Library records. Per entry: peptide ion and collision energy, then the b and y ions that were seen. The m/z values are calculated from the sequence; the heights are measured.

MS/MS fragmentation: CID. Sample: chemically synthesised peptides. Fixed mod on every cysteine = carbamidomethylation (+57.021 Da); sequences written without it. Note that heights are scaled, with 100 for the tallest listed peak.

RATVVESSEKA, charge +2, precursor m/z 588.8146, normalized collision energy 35
218.150 9 y2+
329.193 9 b3+
347.193 2 y3+
428.262 10 b4+
434.225 4 y4+
475.245 2 y9++
510.764 8 y10++
521.257 18 y5+
527.330 24 b5+
544.291 43 b10++
650.299 5 y6+
656.373 30 b6+
743.405 11 b7+
749.368 2 y7+
830.437 18 b8+
848.436 2 y8+
959.479 100 b9+
1020.521 1 y10+

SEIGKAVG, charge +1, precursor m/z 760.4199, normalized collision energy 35
217.082 1 b2+
330.166 4 b3+
374.240 3 y4+
387.187 6 b4+
431.261 5 y5+
515.282 23 b5+
544.345 12 y6+
586.320 53 b6+
685.388 100 b7+

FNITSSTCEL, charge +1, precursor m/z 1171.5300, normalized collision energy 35
375.203 2 b3+
421.175 9 y3+
476.250 3 b4+
522.223 7 y4+
563.282 11 b5+
609.255 15 y5+
650.314 14 b6+
696.287 38 y6+
751.362 24 b7+
797.335 48 y7+
910.419 33 y8+
911.393 35 b8+
1024.462 2 y9+
1040.435 100 b9+

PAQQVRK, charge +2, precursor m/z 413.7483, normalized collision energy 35
147.113 14 y1+
169.097 40 b2+
265.674 2 y4++
297.156 33 b3+
303.214 20 y2+
329.703 35 y5++
340.696 50 b6++
365.222 60 y6++
402.282 90 y3+
425.214 12 b4+
524.283 11 b5+
530.341 89 y4+
658.399 100 y5+
680.384 24 b6+
729.437 39 y6+

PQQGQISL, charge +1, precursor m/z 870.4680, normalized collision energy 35
354.177 27 b3+
411.199 9 b4+
460.277 3 y4+
539.257 41 b5+
645.357 21 y6+
652.341 100 b6+
739.373 28 b7+
773.415 3 y7+

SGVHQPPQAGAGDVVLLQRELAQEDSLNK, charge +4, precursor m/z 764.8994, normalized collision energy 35
244.129 1 b3+
261.156 2 y2+
352.180 2 b7++
374.240 2 y3+
381.188 2 b4+
416.209 13 b8++
417.204 2 y7++
451.728 16 b9++
452.722 6 y8++
461.272 6 y4+
480.238 13 b10++
509.247 11 b5+
515.757 29 b11++
544.268 7 b12++
576.299 8 y5+
585.992 2 y15+++
601.781 26 b13++
606.299 4 b6+
619.014 1 y16+++
637.678 23 b19+++
651.315 51 b14++
676.364 2 y18+++
680.692 11 b20+++
700.849 20 b15++
703.352 4 b7+
705.341 12 y6+
715.865 35 y12++
718.387 9 b21+++
719.050 11 y20+++
742.066 4 b22+++
742.729 22 y21+++
757.392 3 b16++
772.407 8 y13++
785.415 3 y22+++
813.934 22 b17++
817.766 6 y23+++
827.766 7 b24+++
828.949 58 y14++
831.411 15 b8+
833.400 17 y7+
850.117 22 y24+++
866.109 3 b25+++
877.963 4 b18++
878.484 100 y15++
895.119 5 b26+++
902.448 9 b9+
904.437 20 y8+
928.018 27 y16++
932.814 3 b27+++
956.013 7 b19++
959.469 4 b10+
971.512 10 y27+++
985.531 27 y17++
1014.042 98 y18++
1017.521 6 y9+
1020.535 26 b20++
1030.506 1 b11+
1049.561 25 y19++
1077.077 16 b21++
1078.071 69 y20++
1112.595 10 b22++
1113.590 59 y21++
1146.564 2 y10+
1176.625 2 b23++
1177.619 4 y22++
1202.555 2 b13+
1241.146 1 b24++

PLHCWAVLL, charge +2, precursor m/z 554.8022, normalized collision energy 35
245.186 20 y2+
344.254 2 y3+
348.203 2 b3+
383.179 4 b6++
432.713 39 b7++
489.255 100 b8++
508.234 2 b4+
601.371 1 y5+
694.313 4 b5+
761.401 1 y6+
765.350 11 b6+
864.419 61 b7+
977.503 7 b8+

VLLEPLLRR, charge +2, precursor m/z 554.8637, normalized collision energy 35
175.119 14 y1+
213.160 23 b2+
279.198 2 y4++
326.244 10 b3+
327.724 100 y5++
331.220 1 y2+
392.245 10 y6++
444.304 6 y3+
448.787 35 y7++
455.286 10 b4+
467.808 2 b8++
505.329 18 y8++
654.441 58 y5+
665.423 3 b6+
778.507 2 b7+
783.484 10 y6+
896.568 11 y7+
934.608 30 b8+